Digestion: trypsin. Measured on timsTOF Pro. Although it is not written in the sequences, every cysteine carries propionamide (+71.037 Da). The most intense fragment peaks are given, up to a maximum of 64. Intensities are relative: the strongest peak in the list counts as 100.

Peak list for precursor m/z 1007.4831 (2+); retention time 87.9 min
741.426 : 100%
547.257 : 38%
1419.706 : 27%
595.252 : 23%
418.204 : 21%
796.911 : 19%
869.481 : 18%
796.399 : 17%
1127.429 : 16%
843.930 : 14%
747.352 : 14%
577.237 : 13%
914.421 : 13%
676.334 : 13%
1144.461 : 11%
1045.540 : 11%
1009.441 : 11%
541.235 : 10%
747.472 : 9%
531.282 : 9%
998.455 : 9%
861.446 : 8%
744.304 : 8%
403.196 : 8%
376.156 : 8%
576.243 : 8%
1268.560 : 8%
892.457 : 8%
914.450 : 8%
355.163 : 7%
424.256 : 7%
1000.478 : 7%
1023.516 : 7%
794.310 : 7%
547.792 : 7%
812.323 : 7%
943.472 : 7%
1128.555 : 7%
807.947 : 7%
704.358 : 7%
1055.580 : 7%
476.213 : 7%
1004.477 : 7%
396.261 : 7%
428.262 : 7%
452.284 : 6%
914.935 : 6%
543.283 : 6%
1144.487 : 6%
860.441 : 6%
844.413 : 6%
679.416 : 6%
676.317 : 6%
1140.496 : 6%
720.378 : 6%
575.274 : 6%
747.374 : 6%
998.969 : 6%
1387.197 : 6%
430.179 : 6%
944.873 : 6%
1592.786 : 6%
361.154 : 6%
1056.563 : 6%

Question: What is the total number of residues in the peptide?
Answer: It contains 18 residues.

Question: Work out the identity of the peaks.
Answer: 1419.706 is y13, 595.252 is b5, 577.237 is b5-H2O, 914.421 is y16++, 676.334 is y6, 1023.516 is y9, 476.213 is y4, 860.441 is y8, 575.274 is y5, 747.374 is y7, 998.969 is prec-NH3++, 361.154 is b3

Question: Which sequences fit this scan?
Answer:
1) SVCFSPEGLYLATVADDR, probability 0.99

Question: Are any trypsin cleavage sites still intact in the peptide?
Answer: It has none.

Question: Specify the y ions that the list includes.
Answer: y4, y5, y6, y7, y8, y9, y13 and y16.